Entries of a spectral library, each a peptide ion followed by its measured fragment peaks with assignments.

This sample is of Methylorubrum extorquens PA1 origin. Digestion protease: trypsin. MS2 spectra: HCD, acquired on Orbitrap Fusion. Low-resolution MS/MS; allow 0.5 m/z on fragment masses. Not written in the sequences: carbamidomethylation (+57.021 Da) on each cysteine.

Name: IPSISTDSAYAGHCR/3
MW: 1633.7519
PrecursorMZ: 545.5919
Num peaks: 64
129.12 8
136.15 42 imm(Y)
157.20 11 y_1-H2O
171.02 7
173.08 10
183.26 15 a_2
185.13 26
201.11 15
211.23 10 b_2
216.95 9
236.65 12 y_3(2+)
265.17 8 y_4(2+)
270.29 8 a_3
280.19 11 b_3-H2O
294.08 7
298.08 8
300.72 33 y_5(2+)
304.31 16
310.13 7
367.57 8
380.33 8
382.23 24 y_6(2+)
412.02 8
450.73 7
458.26 7
461.44 8 y_8(2+)
472.27 7 y_3
502.08 23
508.23 100 y_14(3+)
510.54 7
528.20 11
529.28 46 y_4
569.45 28 y_10(2+)
570.06 7
583.40 10 y_5-NH3
584.33 9
596.67 10
600.35 69 y_5
601.23 8 y_5 isotope
612.92 68 y_11(2+)
613.71 15
620.62 8
646.69 8
660.44 18 y_12-H2O(2+)
669.47 41 y_12(2+)
696.48 12
697.61 12
712.89 54 y_13(2+)
713.62 14
717.72 11
723.25 7
742.84 7
752.42 10 y_14-H2O(2+)
759.38 10
761.57 43 y_14(2+)
763.34 36 y_6
764.29 9 y_6 isotope
765.44 8
834.55 16 y_7
842.63 7
872.34 10
921.52 15 y_8
1037.61 7
1224.63 11 y_11
Match probability: 99%